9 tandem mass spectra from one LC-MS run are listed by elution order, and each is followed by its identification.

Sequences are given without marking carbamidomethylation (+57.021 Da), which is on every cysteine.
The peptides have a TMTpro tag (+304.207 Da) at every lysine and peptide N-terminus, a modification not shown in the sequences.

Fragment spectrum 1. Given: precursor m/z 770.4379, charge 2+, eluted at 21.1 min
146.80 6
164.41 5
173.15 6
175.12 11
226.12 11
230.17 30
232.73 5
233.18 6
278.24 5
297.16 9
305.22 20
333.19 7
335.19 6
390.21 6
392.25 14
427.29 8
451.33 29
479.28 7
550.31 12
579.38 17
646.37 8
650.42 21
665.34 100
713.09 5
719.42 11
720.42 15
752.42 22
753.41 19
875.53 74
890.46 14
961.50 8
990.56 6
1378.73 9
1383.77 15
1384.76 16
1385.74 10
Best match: SSADPQAQK (confidence 99%)
Precursor mass error: +4.1 ppm | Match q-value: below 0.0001
Assignments:
226.12,internal PQ
297.16,internal PQA
305.22,intact tag
392.25,b1
451.33,y1
479.28,b2
550.31,b3
579.38,y2
650.42,y3
665.34,b4
875.53,y5
890.46,b6
961.50,b7
990.56,y6

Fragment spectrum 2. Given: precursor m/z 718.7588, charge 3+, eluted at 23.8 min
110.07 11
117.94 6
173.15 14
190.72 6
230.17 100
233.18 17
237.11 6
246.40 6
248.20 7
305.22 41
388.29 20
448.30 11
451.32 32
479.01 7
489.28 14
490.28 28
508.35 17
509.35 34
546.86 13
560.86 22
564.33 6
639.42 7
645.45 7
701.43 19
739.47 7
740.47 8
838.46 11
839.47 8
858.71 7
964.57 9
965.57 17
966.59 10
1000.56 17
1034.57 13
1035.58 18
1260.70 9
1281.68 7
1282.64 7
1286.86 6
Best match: GKTPQPVEEEK (confidence 90%)
Precursor mass error: +1.5 ppm | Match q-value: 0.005
Assignments:
305.22,intact tag
448.30,b3^2
451.32,y1
560.86,b5^2
838.46,y4
1034.57,y6

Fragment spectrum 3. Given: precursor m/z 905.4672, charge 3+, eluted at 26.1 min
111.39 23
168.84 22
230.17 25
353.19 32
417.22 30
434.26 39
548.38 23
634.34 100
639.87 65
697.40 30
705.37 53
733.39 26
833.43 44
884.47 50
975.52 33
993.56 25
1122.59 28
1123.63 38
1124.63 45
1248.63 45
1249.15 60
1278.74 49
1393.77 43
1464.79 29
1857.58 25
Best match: EAEAQAAM(ox)EANSEGSLTRPK (confidence 90%)
Precursor mass error: -1.5 ppm | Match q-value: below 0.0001
Assignments:
434.26,b1
548.38,y2
634.34,b3
639.87,y9^2
705.37,b4
833.43,b5
975.52,b7
1278.74,y9

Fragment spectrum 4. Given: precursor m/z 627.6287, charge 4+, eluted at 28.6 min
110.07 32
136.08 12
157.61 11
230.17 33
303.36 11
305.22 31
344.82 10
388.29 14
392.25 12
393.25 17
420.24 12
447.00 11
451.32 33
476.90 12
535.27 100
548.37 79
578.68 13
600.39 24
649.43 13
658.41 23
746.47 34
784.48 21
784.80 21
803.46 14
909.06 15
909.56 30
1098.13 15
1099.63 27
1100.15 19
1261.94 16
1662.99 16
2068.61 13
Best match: DDPYRPAKPIPTPK (confidence 90%)
Precursor mass error: +5.1 ppm | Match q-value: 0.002
Assignments:
136.08,immonium Y
305.22,intact tag
392.25,a1
420.24,b1
451.32,y1
535.27,b2
548.37,y2
649.43,y3
658.41,y12^3
746.47,y4

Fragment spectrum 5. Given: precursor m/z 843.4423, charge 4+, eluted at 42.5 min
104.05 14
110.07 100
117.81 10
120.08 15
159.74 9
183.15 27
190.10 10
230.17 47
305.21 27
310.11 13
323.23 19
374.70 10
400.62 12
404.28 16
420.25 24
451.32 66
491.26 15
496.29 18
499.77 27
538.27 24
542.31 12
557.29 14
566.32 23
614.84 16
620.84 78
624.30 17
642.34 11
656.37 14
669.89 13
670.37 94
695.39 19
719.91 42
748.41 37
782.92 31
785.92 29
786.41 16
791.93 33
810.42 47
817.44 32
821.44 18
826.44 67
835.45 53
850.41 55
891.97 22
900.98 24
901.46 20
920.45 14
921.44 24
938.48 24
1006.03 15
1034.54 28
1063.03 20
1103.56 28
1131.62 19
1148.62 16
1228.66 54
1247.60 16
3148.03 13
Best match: DGRDHIIEVVGSSMPLIGDHQDEDK (confidence 99%)
Precursor mass error: +8.3 ppm | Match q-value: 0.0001
Assignments:
104.05,immonium M
110.07,immonium H
305.21,intact tag
310.11,internal GDH
374.70,b4^2
420.25,b1
451.32,y1
491.26,b6-17^2
499.77,b6^2
538.27,y6^2
557.29,b13^3
620.84,b8^2
624.30,y8^2
670.37,b9^2
695.39,y3
719.91,b10^2
748.41,b11^2
782.92,b12-18^2
785.92,y11^2
791.93,b12^2
810.42,y4
826.44,b13-18^2
835.45,b13^2
891.97,b14-18^2
900.98,b14^2
920.45,y5-18
921.44,y5-17
938.48,y5
1006.03,b16^2
1148.62,b19^2
1247.60,y8

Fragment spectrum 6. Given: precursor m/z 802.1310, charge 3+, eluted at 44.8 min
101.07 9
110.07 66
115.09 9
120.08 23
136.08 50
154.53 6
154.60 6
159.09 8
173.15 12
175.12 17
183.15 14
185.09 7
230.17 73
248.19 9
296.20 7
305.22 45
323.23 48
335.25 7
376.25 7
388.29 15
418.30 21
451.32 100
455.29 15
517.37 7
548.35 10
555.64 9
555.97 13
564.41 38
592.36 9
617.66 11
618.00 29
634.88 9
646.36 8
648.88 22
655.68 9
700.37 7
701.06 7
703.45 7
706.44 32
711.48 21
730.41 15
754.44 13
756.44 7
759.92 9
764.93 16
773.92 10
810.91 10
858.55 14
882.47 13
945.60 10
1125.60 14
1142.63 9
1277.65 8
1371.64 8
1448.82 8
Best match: GKDSVSNYSFFLK (confidence 99%)
Precursor mass error: +3.8 ppm | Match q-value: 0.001
Assignments:
120.08,immonium F
136.08,immonium Y
305.22,intact tag
451.32,y1
455.29,b3^2
564.41,y2
646.36,y8-18^2
648.88,b7^2
711.48,y3
730.41,b8^2
764.93,b9-18^2
773.92,b9^2
858.55,y4

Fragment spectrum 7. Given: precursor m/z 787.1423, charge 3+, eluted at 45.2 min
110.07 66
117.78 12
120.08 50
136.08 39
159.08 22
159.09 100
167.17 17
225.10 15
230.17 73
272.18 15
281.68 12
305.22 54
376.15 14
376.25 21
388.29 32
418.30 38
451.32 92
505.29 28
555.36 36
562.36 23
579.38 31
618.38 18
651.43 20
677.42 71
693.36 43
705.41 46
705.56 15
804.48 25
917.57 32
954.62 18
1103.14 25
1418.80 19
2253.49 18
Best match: AELSVIFADKPEK (confidence 99%)
Precursor mass error: +3.0 ppm | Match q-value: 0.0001
Assignments:
120.08,immonium F
281.68,y2-18^2
305.22,intact tag
376.25,b1
451.32,y1
505.29,b2
555.36,y4^2
562.36,y2-18
618.38,b3
677.42,y3
705.41,b4
804.48,b5
917.57,b6

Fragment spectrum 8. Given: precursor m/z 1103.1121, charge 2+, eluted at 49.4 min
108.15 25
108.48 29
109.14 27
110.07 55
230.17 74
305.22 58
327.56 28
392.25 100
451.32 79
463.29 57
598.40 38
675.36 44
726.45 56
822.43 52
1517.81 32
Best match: SAPDFTATAVVDGAFK (confidence 90%)
Precursor mass error: +5.5 ppm | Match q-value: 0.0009
Assignments:
305.22,intact tag
392.25,b1
451.32,y1
463.29,b2
598.40,y2
675.36,b4
726.45,y4
822.43,b5

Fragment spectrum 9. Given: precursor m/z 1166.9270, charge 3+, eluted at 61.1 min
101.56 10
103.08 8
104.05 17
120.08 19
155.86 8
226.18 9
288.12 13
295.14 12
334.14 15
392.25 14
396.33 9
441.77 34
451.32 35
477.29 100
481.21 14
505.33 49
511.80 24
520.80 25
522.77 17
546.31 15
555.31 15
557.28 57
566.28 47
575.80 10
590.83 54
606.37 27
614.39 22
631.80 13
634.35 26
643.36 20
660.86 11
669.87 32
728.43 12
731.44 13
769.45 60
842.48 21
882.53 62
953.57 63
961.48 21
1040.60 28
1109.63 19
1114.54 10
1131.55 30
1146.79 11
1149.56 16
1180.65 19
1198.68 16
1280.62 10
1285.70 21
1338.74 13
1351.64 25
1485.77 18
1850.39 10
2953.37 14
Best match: SLPEDDTSMAILSMLQDMNFINNYK (confidence 90%)
Precursor mass error: +6.1 ppm | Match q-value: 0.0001
Assignments:
104.05,immonium M
120.08,immonium F
392.25,b1
451.32,y1
505.33,b2
614.39,y2
728.43,y3
731.44,b4
842.48,y4
961.48,b6
1131.55,b8-18
1149.56,b8
1280.62,b9
1351.64,b10

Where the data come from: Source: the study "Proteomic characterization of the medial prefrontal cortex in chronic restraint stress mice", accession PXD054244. Sample source (organism): Mus musculus. Conditions of this sample: material: medial prefrontal cortex. Enzymatic digestion was performed using trypsin. The data come from Orbitrap Fusion Lumos.